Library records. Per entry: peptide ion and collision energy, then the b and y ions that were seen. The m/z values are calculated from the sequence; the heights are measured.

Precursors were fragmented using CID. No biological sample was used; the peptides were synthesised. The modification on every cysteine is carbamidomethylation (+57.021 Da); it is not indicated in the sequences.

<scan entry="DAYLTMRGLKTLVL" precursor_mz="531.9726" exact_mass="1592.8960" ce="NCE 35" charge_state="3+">
<mz_values>187.071 231.170 350.135 426.208 445.302 450.305 463.219 511.260 515.826 564.266 566.350 573.397 622.892 682.374 695.307 704.423 731.908 743.503 851.408 899.604 1021.514</mz_values>
<intensity_values>80 70 90 70 20 30 50 70 100 20 250 10 440 180 60 999 979 30 30 10 170</intensity_values>
<ann>"b2" "y2" "b3" "b7++" "y4" "y8++" "b4" "b9++" "y9++" "b5" "y10++" "y5" "y11++" "b12++" "b6" "y12++" "b13++" "y7" "b7" "y8" "b9"</ann>
</scan>

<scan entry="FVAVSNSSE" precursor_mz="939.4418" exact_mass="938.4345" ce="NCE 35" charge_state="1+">
<mz_values>318.181 322.124 417.250 504.282 523.199 618.325 622.268 693.305 705.357 792.373</mz_values>
<intensity_values>195 49 122 122 634 268 463 999 755 439</intensity_values>
<ann>"b3" "y3" "b4" "b5" "y5" "b6" "y6" "y7" "b7" "y8"</ann>
</scan>

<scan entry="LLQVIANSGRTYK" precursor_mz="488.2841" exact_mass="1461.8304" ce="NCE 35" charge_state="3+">
<mz_values>227.175 355.234 356.193 413.214 448.733 454.302 505.275 554.809 567.386 618.838 675.380</mz_values>
<intensity_values>80 40 10 60 60 20 70 250 10 999 100</intensity_values>
<ann>"b2" "b3" "y6++" "y7++" "y8++" "b4" "y9++" "y10++" "b5" "y11++" "y12++"</ann>
</scan>

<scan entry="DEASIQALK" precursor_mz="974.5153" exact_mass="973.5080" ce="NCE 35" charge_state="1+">
<mz_values>316.114 331.234 403.146 459.293 516.230 572.377 644.289 659.409 715.326 730.446 828.410 859.488</mz_values>
<intensity_values>110 100 50 300 40 130 90 210 609 569 280 999</intensity_values>
<ann>"b3" "y3" "b4" "y4" "b5" "y5" "b6" "y6" "b7" "y7" "b8" "y8"</ann>
</scan>

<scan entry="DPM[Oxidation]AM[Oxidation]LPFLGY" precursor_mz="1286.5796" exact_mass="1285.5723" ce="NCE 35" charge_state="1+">
<mz_values>499.255 578.195 596.308 691.279 709.392 856.427 927.464 935.400 1048.484 1074.500 1105.506 1171.553</mz_values>
<intensity_values>20 60 90 350 60 30 20 110 999 60 220 40</intensity_values>
<ann>"y4" "b5" "y5" "b6" "y6" "y7" "y8" "b8" "b9" "y9" "b10" "y10"</ann>
</scan>

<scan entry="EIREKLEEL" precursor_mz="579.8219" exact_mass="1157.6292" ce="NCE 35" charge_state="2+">
<mz_values>243.134 261.145 385.232 390.187 399.235 449.753 458.759 503.271 514.275 515.301 528.278 631.366 656.373 760.409 769.457 898.499 916.510</mz_values>
<intensity_values>265 36 48 24 48 156 84 24 337 999 72 36 180 24 205 289 36</intensity_values>
<ann>"b2" "y2" "b6++" "y3" "b3" "b7++" "y7++" "y4" "b8++" "y8++" "b4" "y5" "b5" "y6" "b6" "b7" "y7"</ann>
</scan>

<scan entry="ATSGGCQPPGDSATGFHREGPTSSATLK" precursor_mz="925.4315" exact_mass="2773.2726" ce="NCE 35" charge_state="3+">
<mz_values>642.339 662.256 715.873 744.384 759.309 794.908 814.842 856.362 861.468 873.942 892.892 913.383 959.966 1008.493 1028.410 1057.019 1121.048 1201.064 1229.574 1258.049 1301.601 1314.591</mz_values>
<intensity_values>20 50 10 20 10 30 10 10 40 140 50 30 20 110 20 999 40 40 30 40 20 20</intensity_values>
<ann>"y12++" "b7" "y13++" "y14++" "b8" "y15++" "b17++" "b9" "y9" "y17++" "b18++" "b10" "y19++" "y20++" "b11" "y21++" "y22++" "y23++" "y24++" "b26++" "y26++" "b27++"</ann>
</scan>

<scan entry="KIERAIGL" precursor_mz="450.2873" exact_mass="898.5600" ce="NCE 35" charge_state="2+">
<mz_values>189.123 242.186 356.229 371.229 384.740 527.330 529.346 598.367 658.388 711.451 768.473 771.472</mz_values>
<intensity_values>121 61 484 182 151 61 151 61 908 121 30 999</intensity_values>
<ann>"y2" "b2" "b6++" "b3" "b7++" "b4" "y5" "b5" "y6" "b6" "b7" "y7"</ann>
</scan>